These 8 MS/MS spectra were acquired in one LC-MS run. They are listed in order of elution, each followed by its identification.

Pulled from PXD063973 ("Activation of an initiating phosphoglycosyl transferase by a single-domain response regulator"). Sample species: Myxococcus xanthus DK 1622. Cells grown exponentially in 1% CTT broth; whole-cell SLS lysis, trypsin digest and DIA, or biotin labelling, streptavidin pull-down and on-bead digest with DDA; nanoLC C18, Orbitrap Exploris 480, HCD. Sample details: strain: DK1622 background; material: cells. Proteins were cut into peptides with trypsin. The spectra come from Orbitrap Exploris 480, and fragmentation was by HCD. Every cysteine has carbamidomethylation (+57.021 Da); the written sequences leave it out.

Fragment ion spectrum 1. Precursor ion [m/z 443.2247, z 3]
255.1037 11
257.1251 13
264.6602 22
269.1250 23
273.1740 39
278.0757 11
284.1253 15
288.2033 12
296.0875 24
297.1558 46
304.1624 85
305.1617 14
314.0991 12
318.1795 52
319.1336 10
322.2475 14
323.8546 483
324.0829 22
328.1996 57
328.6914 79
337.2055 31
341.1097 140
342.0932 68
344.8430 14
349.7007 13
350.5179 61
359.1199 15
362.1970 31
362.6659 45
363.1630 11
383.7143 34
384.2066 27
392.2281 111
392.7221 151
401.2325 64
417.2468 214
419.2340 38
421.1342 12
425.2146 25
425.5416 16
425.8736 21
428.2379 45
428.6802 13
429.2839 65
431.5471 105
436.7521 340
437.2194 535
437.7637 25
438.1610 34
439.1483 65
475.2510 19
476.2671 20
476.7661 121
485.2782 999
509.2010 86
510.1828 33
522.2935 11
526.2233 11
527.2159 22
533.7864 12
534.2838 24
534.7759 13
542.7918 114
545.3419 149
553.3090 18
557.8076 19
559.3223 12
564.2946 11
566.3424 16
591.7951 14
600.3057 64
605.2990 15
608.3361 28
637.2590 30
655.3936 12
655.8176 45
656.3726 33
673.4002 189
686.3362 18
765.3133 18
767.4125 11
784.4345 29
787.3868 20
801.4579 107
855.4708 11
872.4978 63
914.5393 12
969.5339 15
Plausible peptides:
1. QDDPAQQKLER	0.99
PTMs: none | Molecular formula: C54H90N18O21 | Calculated monoisotopic mass: 1326.6528 Da | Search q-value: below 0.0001 | Source protein: Uncharacterized protein (MXAN_0742, Q1DEB5) | Order taken from the database: E10-R11
Assigned peaks: 257.1251 int. QQ; 264.6602 y4-NH3++; 273.1740 y4++; 284.1253 int. DPA; 297.1558 int. PAQ; 304.1624 y2; 323.8546 y8+++; 328.1996 y5-H2O++; 328.6914 y5-NH3++; 337.2055 y5++; 341.1097 b3-H2O; 342.0932 b3-NH3; 359.1199 b3; 362.1970 y9+++; 392.2281 y6-H2O++; 392.7221 y6-NH3++; 401.2325 y6++; 417.2468 y3; 425.2146 int. PAQQ; 428.2379 y7-NH3++; 436.7521 y7++; 437.2194 prec-H2O+++; 438.1610 b4-H2O; 439.1483 b4-NH3; 476.7661 y8-NH3++; 485.2782 y8++; 509.2010 b5-H2O; 510.1828 b5-NH3; 527.2159 b5; 533.7864 y9-H2O++; 534.2838 y9-NH3++; 542.7918 y9++; 545.3419 y4; 553.3090 int. PAQQK; 591.7951 y10-NH3++; 600.3057 y10++; 637.2590 b6-H2O; 655.3936 y5-H2O; 656.3726 y5-NH3; 673.4002 y5; 765.3133 b7-H2O; 784.4345 y6-NH3; 801.4579 y6; 855.4708 y7-NH3; 872.4978 y7

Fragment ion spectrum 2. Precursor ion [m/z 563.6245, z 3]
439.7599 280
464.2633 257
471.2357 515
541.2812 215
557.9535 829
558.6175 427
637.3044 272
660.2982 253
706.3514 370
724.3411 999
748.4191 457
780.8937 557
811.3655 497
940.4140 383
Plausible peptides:
1. KLKLEHESSEMTTR	0.90
PTMs: none | Molecular formula: C70H121N21O25S | Calculated monoisotopic mass: 1687.8563 Da | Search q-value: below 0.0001 | Source protein: Transcription termination factor Rho (rho, Q1D0P8) | Order taken from the database: L2-K3, L4-H6, E10-R14
Assigned peaks: 439.7599 b7++; 557.9535 prec-NH3+++; 637.3044 y5; 660.2982 y11++; 724.3411 y6; 780.8937 y13++; 811.3655 y7; 940.4140 y8

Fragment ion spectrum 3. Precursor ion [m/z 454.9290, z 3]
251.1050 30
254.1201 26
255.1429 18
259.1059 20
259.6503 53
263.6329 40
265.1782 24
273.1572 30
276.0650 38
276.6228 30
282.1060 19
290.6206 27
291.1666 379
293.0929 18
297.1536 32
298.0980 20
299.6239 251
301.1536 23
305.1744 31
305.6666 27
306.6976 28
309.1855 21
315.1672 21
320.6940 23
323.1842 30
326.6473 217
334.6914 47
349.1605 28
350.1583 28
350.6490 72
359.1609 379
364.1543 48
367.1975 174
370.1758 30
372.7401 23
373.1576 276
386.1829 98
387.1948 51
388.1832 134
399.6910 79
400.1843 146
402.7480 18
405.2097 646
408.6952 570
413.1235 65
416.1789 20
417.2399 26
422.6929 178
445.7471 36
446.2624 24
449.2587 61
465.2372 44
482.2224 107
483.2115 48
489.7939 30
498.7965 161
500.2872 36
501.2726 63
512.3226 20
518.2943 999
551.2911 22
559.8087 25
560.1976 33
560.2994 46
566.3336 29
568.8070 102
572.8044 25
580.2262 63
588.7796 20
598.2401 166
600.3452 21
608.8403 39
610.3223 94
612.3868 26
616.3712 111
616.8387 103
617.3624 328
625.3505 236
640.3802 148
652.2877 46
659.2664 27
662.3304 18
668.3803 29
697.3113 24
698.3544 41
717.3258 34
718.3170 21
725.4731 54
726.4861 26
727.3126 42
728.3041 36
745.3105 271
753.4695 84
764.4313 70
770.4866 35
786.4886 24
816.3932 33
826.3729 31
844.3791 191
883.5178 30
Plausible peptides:
1. IIREQIKDYGK	0.99
PTMs: none | Molecular formula: C61H103N17O18 | Calculated monoisotopic mass: 1361.7667 Da | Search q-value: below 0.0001 | Source protein: ATP synthase subunit alpha (atpA, Q1CWT2) | Order taken from the database: R3-E4, Y9-G10
Assigned peaks: 297.1536 y5-NH3++; 305.6666 y5++; 320.6940 b5++; 367.1975 y3; 417.2399 y10+++; 449.2587 prec-NH3+++; 482.2224 y4; 489.7939 b8-H2O++; 498.7965 b8++; 512.3226 b4; 559.8087 y9-H2O++; 560.2994 y9-NH3++; 568.8070 y9++; 608.8403 b10++; 610.3223 y5; 612.3868 a5; 616.8387 y10-NH3++; 625.3505 y10++; 640.3802 b5; 725.4731 a6; 753.4695 b6
Likely co-fragmented peptide: GKHCDFVINSGK/3 at m/z 454.56, with 291.1666 y3; 323.1842 b3; 405.2097 y4; 483.2115 b4; 518.2943 y5; 598.2401 b5; 617.3624 y6; 745.3105 b6; 764.4313 y7; 844.3791 b7

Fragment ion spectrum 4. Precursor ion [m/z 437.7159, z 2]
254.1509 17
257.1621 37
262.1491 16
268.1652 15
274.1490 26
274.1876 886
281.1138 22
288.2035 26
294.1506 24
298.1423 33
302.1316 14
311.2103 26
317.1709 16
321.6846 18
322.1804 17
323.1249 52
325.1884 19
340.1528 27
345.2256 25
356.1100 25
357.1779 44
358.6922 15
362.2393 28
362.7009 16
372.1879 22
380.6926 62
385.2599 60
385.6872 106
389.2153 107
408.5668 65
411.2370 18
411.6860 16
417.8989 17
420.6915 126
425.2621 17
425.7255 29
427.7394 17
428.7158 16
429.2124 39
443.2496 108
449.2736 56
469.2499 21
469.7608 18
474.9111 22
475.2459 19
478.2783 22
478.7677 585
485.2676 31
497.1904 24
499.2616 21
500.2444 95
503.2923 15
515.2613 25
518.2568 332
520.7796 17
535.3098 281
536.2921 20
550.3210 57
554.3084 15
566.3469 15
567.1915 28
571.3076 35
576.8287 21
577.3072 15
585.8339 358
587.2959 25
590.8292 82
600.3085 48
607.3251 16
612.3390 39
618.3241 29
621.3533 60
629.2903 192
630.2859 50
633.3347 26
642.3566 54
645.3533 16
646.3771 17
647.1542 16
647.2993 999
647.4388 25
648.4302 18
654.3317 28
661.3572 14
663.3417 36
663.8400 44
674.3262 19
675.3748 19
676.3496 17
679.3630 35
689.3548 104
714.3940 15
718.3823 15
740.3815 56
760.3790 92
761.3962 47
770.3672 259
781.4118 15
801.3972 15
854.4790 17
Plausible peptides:
1. NLEEDVR	0.99
PTMs: none | Molecular formula: C35H59N11O15 | Calculated monoisotopic mass: 873.4192 Da | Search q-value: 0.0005 | Source protein: Sigma-54 dependent transcriptional regulator, Fis family (MXAN_4899, Q1D2R7) | Order taken from the database: V6-R7
Assigned peaks: 257.1621 y2-NH3; 274.1876 y2; 340.1528 b3-NH3; 357.1779 b3; 372.1879 y3-NH3; 380.6926 y6++; 389.2153 y3; 428.7158 prec-H2O++; 500.2444 y4-H2O; 518.2568 y4; 629.2903 y5-H2O; 647.2993 y5; 760.3790 y6

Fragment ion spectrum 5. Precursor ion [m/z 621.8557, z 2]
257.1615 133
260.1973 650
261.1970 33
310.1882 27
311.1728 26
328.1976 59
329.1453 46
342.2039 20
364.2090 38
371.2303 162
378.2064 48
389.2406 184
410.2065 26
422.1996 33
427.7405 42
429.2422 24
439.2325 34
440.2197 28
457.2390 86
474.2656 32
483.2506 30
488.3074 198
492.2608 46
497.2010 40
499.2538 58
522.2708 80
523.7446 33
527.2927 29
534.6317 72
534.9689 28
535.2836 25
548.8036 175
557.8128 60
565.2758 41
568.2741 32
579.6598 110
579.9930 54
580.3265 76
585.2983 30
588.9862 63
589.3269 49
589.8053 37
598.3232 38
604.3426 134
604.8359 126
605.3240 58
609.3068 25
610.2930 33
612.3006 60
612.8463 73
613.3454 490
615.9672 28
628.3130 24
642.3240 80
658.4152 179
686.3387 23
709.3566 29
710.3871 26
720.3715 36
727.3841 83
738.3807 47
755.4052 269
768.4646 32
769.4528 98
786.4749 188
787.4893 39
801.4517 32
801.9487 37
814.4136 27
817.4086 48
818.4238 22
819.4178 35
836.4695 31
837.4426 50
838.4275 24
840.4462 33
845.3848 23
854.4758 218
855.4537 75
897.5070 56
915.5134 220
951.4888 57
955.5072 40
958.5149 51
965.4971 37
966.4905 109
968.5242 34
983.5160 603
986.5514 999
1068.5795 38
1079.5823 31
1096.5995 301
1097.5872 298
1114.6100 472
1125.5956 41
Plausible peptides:
1. KQAEQGIVELK	0.99
PTMs: none | Molecular formula: C54H95N15O18 | Calculated monoisotopic mass: 1241.6980 Da | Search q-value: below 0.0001 | Source protein: Cell division protein FtsZ (ftsZ, Q1D0T7) | Order taken from the database: none
Assigned peaks: 257.1615 b2; 260.1973 y2; 310.1882 b3-H2O; 311.1728 b3-NH3; 328.1976 b3; 329.1453 int. QAE; 342.2039 int. IVE; 371.2303 y3-H2O; 378.2064 b7++; 389.2406 y3; 427.7405 b8++; 439.2325 b4-H2O; 440.2197 b4-NH3; 457.2390 b4; 483.2506 b9-H2O++; 488.3074 y4; 492.2608 b9++; 548.8036 b10++; 557.8128 y10++; 568.2741 b5-NH3; 585.2983 b5; 612.8463 prec-H2O++; 613.3454 prec-NH3++; 642.3240 b6; 658.4152 y6; 738.3807 b7-NH3; 755.4052 b7; 768.4646 y7-H2O; 769.4528 y7-NH3; 786.4749 y7; 836.4695 b8-H2O; 837.4426 b8-NH3; 854.4758 b8; 897.5070 y8-H2O; 915.5134 y8; 965.4971 b9-H2O; 966.4905 b9-NH3; 983.5160 b9; 986.5514 y9; 1079.5823 b10-NH3; 1096.5995 b10; 1097.5872 y10-NH3; 1114.6100 y10

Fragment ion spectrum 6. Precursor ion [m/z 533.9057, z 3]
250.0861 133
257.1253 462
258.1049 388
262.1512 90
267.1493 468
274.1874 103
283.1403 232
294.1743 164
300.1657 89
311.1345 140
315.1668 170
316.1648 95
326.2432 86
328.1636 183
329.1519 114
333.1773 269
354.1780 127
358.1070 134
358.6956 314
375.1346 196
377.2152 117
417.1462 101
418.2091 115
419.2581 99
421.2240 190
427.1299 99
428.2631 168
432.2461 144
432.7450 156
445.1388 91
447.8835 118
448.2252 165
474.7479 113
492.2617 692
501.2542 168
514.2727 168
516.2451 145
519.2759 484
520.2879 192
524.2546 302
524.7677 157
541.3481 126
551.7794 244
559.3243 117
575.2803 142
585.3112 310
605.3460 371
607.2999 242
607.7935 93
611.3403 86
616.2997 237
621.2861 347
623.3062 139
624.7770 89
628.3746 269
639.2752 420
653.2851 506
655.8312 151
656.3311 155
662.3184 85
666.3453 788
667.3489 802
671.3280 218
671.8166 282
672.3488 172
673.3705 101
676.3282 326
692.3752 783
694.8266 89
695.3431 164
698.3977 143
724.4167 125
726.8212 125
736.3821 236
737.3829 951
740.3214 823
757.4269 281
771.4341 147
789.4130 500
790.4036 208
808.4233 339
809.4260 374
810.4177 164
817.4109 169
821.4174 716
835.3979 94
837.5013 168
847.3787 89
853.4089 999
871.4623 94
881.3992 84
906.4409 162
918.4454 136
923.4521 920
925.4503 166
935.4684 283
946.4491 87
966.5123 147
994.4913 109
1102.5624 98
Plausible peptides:
1. FFGGGCETHSVVM(+15.99)R	0.90
PTMs: oxidation on M13 | Molecular formula: C68H102N20O21S2 | Calculated monoisotopic mass: 1598.6970 Da | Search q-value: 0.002 | Source protein: Fructose-1,6-bisphosphatase (glpX, Q1D3Z7) | Order taken from the database: G4-S10, V12-R14
Assigned peaks: 267.1493 a2; 421.2240 y3; 520.2879 y4; 621.2861 y12-CH4SO++; 624.7770 y11++; 653.2851 y12++; 694.8266 y13-CH4SO++; 726.8212 y13++
Likely co-fragmented peptide: AANAAFSVEGK/2 at m/z 532.77, with 257.1253 b3; 328.1636 b4; 333.1773 y3; 432.2461 y4; 519.2759 y5; 666.3453 y6; 737.3829 y7; 808.4233 y8

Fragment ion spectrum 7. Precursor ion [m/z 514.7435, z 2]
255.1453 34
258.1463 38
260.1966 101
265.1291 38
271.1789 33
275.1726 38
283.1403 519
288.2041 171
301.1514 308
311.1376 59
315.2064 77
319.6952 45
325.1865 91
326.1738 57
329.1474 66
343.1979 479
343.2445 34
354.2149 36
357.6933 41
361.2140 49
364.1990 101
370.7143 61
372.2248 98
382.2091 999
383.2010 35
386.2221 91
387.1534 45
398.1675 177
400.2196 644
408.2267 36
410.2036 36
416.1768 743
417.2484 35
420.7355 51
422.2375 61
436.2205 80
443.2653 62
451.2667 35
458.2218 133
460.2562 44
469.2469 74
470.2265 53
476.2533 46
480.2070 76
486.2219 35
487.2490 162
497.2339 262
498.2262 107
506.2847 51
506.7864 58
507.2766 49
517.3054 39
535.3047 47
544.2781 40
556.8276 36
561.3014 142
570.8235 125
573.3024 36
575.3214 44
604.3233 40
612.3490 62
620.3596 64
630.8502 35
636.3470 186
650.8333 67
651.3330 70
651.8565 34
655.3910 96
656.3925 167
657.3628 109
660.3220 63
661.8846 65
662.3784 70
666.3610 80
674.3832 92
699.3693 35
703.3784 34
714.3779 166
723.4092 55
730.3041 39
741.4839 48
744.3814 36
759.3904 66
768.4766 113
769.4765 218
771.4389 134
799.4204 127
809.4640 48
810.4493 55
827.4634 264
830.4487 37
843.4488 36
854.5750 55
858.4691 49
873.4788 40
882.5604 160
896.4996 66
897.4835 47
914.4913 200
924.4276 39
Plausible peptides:
1. NDYGQYLR	0.90
PTMs: none | Molecular formula: C45H65N13O15 | Calculated monoisotopic mass: 1027.4723 Da | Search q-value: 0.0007 | Source protein: Glucose-1-phosphate thymidylyltransferase (rfbA, Q1D3J4) | Order taken from the database: N1-D2, G4-Q5, L7-R8
Assigned peaks: 271.1789 y2-NH3; 288.2041 y2; 451.2667 y3; 636.3470 y5; 799.4204 y6

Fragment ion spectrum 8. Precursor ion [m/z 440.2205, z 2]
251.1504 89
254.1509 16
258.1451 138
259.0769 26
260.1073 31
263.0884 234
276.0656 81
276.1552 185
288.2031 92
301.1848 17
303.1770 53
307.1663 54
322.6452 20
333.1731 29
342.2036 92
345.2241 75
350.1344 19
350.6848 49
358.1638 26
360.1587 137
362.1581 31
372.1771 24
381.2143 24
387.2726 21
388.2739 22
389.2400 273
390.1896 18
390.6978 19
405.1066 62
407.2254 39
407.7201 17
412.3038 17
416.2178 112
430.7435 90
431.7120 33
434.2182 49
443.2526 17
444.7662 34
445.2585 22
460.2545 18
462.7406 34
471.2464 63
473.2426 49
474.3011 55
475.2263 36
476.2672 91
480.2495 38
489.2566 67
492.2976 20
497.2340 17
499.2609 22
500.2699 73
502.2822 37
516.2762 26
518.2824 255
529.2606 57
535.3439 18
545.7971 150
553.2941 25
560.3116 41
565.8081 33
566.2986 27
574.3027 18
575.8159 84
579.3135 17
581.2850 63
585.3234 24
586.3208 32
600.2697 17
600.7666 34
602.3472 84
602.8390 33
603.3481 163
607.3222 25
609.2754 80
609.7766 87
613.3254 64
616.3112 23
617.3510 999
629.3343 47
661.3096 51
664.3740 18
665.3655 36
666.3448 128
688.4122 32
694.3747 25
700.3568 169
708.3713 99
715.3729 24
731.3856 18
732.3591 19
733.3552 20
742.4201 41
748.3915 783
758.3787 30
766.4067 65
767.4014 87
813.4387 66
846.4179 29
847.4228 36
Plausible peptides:
1. MMVELEK	0.99
PTMs: none | Molecular formula: C37H66N8O12S2 | Calculated monoisotopic mass: 878.4242 Da | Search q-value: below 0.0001 | Source protein: UDP-N-acetylglucosamine 2-epimerase (MXAN_1101, Q1DDB2) | Order taken from the database: E6-K7
Assigned peaks: 258.1451 y2-H2O; 263.0884 b2; 276.1552 y2; 342.2036 int. VEL; 360.1587 int. MVE; 362.1581 b3; 372.1771 int. ELE; 389.2400 y3; 471.2464 int. VELE; 473.2426 int. MVEL; 500.2699 y4-H2O; 518.2824 y4; 617.3510 y5; 748.3915 y6
Likely co-fragmented peptide: VCDELSHMGLR/3 at m/z 439.54, with 260.1073 b2; 288.2031 y2; 345.2241 y3; 476.2672 y4; 613.3254 y5; 700.3568 y6; 813.4387 y7